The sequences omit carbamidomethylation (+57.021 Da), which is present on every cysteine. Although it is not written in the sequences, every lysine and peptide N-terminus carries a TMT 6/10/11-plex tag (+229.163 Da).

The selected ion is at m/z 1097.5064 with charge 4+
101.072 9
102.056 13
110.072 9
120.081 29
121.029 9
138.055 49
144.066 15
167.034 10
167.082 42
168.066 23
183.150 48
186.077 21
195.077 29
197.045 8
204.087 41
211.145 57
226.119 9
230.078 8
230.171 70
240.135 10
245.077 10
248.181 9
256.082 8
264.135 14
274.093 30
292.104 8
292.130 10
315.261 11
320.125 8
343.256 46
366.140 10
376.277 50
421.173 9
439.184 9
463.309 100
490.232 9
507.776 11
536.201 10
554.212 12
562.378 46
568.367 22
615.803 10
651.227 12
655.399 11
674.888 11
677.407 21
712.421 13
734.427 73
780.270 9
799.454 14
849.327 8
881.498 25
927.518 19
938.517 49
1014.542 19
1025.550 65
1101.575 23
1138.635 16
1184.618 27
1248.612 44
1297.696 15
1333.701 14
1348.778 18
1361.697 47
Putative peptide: LPQSGSQSSM(+15.99)IPS(+79.97)PPEDDEEEDNDEPLLSGFGDVSK
Confidence: firm, 99%
Next best: none close
Molecular formula: C176[13C]8H287N42[15N]2O75PS | Monoisotopic mass: 4385.9664 Da | Precursor mass error: +6.9 ppm | Intensity explained: 72% | Cleavages seen: 20 of 35 | Protein's organism: Mus musculus | Precursor neutral mass: 4385.996 Da
Peak labels: 463.31 is y(2), 734.43 is y(5), 230.17 is whole tag, 1025.55 is y(8), 211.15 is int(IP), 376.28 is y(1), 938.52 is y(7), 183.15 is int(IP-CO), 1361.70 is b(11), 343.26 is b(1), 562.38 is y(3), 1248.61 is b(10), 120.08 is imm F, 1184.62 is b(10)-CH4SO, 881.50 is y(6), 1101.58 is b(9), 568.37 is b(3), 677.41 is y(4), 1014.54 is b(8), 927.52 is b(7), 1348.78 is y(11), 1138.64 is y(9), 1297.70 is b(11)-CH4SO, 799.45 is b(6), 1333.70 is a(11), 712.42 is b(5), 102.06 is imm E, 554.21 is int(PPEDD), 674.89 is y(11)++, 655.40 is b(4), 315.26 is a(1), 292.13 is int(SGF), 245.08 is int(ED), 439.18 is int(PPED), 226.12 is int(PQ), 101.07 is imm Q, 320.13 is int(FGD), 230.08 is int(DN)

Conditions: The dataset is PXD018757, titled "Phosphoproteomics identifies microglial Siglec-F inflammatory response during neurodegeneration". Species: Mus musculus. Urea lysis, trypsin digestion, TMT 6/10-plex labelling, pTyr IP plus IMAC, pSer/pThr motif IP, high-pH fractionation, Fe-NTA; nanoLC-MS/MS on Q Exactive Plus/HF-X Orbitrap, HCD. Sample details: method: TMT labelled, phosphopeptide enrichment, LC-MS/MS. Enzymatic digestion was performed using trypsin. Fragmented using HCD.